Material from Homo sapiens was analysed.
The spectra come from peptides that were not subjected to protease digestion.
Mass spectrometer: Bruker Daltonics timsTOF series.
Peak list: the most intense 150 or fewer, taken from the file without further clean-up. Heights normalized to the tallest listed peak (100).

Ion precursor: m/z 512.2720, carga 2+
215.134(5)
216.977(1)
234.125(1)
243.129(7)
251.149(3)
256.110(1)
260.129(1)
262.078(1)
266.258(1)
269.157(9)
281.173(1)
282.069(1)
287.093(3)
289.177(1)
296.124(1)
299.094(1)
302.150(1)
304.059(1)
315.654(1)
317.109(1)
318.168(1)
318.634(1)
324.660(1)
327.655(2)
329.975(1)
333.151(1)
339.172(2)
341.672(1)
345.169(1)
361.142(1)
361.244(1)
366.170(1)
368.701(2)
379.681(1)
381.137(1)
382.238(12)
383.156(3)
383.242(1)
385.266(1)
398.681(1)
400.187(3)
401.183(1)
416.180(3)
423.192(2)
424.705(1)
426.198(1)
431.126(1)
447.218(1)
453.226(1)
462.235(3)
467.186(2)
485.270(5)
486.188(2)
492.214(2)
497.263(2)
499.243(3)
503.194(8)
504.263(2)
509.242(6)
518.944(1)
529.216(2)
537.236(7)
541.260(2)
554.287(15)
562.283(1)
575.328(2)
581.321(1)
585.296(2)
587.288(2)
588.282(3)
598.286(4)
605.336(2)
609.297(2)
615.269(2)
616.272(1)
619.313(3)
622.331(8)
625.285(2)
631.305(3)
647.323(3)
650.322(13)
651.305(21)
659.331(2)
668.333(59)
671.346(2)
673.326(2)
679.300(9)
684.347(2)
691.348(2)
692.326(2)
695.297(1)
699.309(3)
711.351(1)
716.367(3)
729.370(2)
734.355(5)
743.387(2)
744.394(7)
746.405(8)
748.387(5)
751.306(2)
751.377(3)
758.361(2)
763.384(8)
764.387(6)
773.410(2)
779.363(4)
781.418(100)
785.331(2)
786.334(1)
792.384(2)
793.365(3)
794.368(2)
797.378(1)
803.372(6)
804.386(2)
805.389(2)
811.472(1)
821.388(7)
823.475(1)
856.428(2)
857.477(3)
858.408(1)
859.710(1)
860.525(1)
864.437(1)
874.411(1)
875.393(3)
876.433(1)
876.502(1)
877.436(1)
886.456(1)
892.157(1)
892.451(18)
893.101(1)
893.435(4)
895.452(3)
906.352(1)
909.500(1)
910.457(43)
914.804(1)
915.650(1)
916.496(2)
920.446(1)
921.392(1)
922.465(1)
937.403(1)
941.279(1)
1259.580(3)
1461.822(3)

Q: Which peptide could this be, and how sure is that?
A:
* LEINGDIHL (99%)

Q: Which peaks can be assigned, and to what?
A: a2 215.134 | b2 243.129 | y2-H2O 251.149 | y2 269.157 | int(NGD) 287.093 | int(DIH) 366.170 | y3 382.238 | y3 13C 383.242 | int(GDIH) 423.192 | y8-NH3++ 447.218 | b4-NH3 453.226 | y4 497.263 | y5 554.287 | b6-NH3 625.285 | y6-H2O 650.322 | y6-NH3 651.305 | y6 668.333 | y7-H2O 763.384 | y7-H2O 13C 764.387 | y7 781.418 | a8 864.437 | b8-H2O 874.411 | b8-NH3 875.393 | b8 892.451 | y8-NH3 893.435 | y8 910.457

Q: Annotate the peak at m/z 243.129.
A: Identity of m/z 243.129: b2 - the first 2 residues (LE), charge 1+.